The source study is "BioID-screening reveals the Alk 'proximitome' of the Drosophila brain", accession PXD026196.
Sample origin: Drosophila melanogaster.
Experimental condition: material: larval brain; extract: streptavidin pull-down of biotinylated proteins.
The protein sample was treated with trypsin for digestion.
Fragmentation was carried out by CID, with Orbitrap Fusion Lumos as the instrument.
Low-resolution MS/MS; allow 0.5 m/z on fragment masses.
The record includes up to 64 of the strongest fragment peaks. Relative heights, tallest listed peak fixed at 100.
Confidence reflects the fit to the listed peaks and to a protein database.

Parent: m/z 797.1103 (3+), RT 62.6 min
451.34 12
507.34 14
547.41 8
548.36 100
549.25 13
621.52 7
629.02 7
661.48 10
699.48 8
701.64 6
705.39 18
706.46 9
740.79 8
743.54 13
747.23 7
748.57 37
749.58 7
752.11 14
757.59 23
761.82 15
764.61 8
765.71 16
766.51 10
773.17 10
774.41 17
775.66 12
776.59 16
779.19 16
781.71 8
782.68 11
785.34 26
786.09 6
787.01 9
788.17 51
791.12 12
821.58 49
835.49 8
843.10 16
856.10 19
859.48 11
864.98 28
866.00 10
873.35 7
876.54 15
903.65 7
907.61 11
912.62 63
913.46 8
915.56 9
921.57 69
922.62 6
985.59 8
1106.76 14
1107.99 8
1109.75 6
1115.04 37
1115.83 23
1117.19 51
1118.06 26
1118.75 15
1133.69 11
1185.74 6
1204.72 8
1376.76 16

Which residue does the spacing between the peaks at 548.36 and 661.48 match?
Delta = 113.12; match: leucine or isoleucine (L/I) (residue mass 113.08).

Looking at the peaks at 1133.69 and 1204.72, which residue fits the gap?
The spacing of 71.03 matches alanine (A), whose residue mass is 71.04.

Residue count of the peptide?
Residue count: 17.

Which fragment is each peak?
y1 at 451.34; y2 at 548.36; y3 at 661.48; y4 at 748.57; y5 at 876.54; y6++ at 507.34; y8 at 1185.74; y9++ at 629.02; y13++ at 843.10; b4 at 705.39; b6 at 873.35; b8 at 1133.69; b9 at 1204.72; b11 at 1376.76; b12++ at 757.59; b13++ at 821.58; b14++ at 864.98; b15++ at 921.57; y5-NH3 at 859.48; b14-H2O++ at 856.10; b15-H2O++ at 912.62; a5 at 774.41; p-H2O+++ at 791.12; y2 13C at 549.25; b4 13C at 706.46; y4 13C at 749.58

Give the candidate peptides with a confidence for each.
1. [+304.2071]-NASQPAFLAGDHQSLPK[+304.2071] (99%)

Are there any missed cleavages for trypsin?
Count: 0.

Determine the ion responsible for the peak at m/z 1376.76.
m/z 1376.76 represents b11, namely the first 11 residues (NASQPAFLAGD), charge 1+.

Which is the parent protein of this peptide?
GH22266p (Dmel\CG13907, Q9W0L6), residues 398 to 414.